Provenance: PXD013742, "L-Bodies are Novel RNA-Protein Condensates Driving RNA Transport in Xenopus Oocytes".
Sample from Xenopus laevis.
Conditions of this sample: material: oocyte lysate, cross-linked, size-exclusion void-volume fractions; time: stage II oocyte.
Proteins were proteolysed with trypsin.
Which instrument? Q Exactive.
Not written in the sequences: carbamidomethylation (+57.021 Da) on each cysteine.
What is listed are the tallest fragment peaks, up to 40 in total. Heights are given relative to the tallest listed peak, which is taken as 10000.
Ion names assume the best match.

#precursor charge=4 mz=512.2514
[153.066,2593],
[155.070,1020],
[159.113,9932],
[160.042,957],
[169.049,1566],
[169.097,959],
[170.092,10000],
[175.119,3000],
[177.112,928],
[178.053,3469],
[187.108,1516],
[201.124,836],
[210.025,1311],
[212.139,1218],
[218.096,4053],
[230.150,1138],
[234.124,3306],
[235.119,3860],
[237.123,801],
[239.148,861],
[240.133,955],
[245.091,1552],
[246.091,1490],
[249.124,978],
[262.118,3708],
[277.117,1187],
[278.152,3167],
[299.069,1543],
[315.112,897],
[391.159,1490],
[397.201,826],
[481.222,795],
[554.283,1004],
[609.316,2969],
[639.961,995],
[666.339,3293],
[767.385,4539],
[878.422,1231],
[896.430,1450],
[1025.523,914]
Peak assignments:
278.152: y2
609.316: y5
666.339: y6
767.385: y7
896.430: y8
246.091: b2
397.201: y3-H2O
878.422: y8-H2O
554.283: y10-H2O++
315.112: b3-H2O
218.096: a2
391.159: NFE internal
Sequences that fit: {"NMSVNFEVTKETGPPHMK": 0.90}
Molecular formula: C88H140N24O28S2 | Share of listed intensity explained: 30% | Bonds covered: 6 of 17 | Order not fixed by the main ion series: N1-M2, S3-K10, P14-H16, M17-K18